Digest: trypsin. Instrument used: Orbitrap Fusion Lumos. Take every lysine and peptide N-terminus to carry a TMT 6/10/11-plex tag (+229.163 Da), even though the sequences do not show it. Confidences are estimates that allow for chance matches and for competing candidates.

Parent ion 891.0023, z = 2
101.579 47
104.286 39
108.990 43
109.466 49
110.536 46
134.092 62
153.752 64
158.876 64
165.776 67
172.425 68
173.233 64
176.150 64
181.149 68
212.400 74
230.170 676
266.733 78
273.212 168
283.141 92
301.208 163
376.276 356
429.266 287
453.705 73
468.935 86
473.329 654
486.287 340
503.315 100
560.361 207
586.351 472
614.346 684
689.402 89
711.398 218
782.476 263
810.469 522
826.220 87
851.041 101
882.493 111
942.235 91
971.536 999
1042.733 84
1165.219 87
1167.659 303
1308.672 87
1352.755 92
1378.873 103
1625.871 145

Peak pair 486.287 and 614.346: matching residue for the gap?
The difference is 128.059, which corresponds to glutamine (Q), residue mass 128.059.

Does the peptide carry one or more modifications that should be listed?
No reportable modification.

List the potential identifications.
AQGQPVPGQESPK
Chance of being right: 99%

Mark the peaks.
tag ion at 230.17; a(1) at 273.21; internal-GQP at 283.14; b(1) at 301.21; y(1) at 376.28; b(2) at 429.27; y(2) at 473.33; b(3) at 486.29; y(3) at 560.36; a(4) at 586.35; b(4) at 614.35; y(4) at 689.40; b(5) at 711.40; a(6) at 782.48; b(6) at 810.47; prec-NH3^2 at 882.49; y(7) at 971.54; y(9) at 1167.66; b(11) at 1308.67

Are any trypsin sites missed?
None were missed.

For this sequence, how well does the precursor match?
Calculated m/z: 891.0015; error: +0.9 ppm.

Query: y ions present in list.
y1, y2, y3, y4, y7 and y9.

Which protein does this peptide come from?
Protein transport protein Sec31A (SEC31A, A0A8C0Z5D1), residues 789 to 801.